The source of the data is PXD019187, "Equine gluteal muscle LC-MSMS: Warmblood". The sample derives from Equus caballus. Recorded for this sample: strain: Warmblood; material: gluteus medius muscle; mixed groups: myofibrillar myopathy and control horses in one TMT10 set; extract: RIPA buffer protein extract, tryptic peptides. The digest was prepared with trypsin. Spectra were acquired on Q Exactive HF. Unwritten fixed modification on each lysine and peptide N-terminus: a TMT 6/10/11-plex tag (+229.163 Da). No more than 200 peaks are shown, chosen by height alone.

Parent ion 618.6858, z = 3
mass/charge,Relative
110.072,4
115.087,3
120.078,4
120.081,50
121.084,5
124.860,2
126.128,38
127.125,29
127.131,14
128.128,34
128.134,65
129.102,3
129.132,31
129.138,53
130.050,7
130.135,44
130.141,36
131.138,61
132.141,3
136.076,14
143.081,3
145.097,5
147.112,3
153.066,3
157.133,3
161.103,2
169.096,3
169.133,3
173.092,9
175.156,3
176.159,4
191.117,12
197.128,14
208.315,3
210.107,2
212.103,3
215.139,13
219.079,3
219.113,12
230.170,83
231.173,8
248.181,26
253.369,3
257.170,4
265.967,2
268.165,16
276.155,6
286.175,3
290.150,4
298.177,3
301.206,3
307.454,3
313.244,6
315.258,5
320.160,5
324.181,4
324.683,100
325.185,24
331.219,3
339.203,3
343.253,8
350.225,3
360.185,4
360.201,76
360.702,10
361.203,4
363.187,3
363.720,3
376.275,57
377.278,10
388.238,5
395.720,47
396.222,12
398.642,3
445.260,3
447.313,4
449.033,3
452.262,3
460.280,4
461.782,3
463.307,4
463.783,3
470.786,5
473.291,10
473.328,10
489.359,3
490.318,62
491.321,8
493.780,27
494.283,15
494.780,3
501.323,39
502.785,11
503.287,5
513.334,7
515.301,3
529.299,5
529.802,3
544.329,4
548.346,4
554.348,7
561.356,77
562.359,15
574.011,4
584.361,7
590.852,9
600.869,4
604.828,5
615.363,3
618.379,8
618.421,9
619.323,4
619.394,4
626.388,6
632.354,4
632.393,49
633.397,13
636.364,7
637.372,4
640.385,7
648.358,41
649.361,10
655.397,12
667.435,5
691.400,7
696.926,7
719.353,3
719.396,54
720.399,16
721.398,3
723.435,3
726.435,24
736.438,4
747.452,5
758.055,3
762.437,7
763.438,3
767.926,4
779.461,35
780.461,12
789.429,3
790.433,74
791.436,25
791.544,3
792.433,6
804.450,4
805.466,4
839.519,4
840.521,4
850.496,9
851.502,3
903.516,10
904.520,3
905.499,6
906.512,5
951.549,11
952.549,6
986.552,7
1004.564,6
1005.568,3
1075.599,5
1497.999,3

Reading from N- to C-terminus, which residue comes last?
Lysine (K)

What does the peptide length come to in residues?
Residues: 14.

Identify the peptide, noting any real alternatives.
TGIM(ox)AAITAFAANK 0.99

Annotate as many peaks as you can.
115.087 internal AA-CO, 120.081 imm(F), 121.084 imm(F) isotope, 126.128 tag reporter, 127.125 tag reporter, 127.131 tag reporter, 128.128 tag reporter, 128.134 tag reporter, 129.132 tag reporter, 129.138 tag reporter, 130.135 tag reporter, 130.141 tag reporter, 131.138 tag reporter, 132.141 tag reporter isotope, 143.081 internal AA, 145.097 internal TA-CO, 173.092 internal TA, 191.117 internal AF-CO, 197.128 internal IT-H2O, 215.139 internal IT, 219.079 internal M(ox)A, 219.113 internal AF, 230.170 whole tag, 231.173 whole tag isotope, 268.165 internal AIT-H2O, 286.175 internal AIT, 290.150 internal AFA, 320.160 internal TAF, 331.219 b1, 376.275 y1, 377.278 y1 isotope, 388.238 b2, 473.291 y2-NH3, 473.328 a3, 490.318 y2, 491.321 y2 isotope, 501.323 b3, 544.329 y3-NH3, 561.356 y3, 562.359 y3 isotope, 584.361 b4-CH4SO, 615.363 y4-NH3, 632.393 y4, 633.397 y4 isotope, 648.358 b4, 649.361 b4 isotope, 655.397 b5-CH4SO, 691.400 a5, 719.396 b5, 720.399 b5 isotope, 721.398 b5 2nd isotope, 726.435 b6-CH4SO, 762.437 a6, 763.438 a6 isotope, 779.461 y5, 780.461 y5 isotope, 790.433 b6, 791.436 b6 isotope, 792.433 b6 2nd isotope, 839.519 b7-CH4SO, 840.521 b7-CH4SO isotope, 850.496 y6, 851.502 y6 isotope, 903.516 b7, 904.520 b7 isotope, 951.549 y7, 952.549 y7 isotope, 986.552 b8-H2O, 1004.564 b8, 1005.568 b8 isotope, 1075.599 b9

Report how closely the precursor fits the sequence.
Compared with the calculated m/z (618.6902), the error amounts to -7.0 ppm.

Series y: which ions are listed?
y1, y2, y3, y4, y5, y6 and y7.

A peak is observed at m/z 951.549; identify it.
What appears at m/z 951.549 is y7, namely the last 7 residues (TAFAANK), charge 1+.

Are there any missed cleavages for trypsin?
None.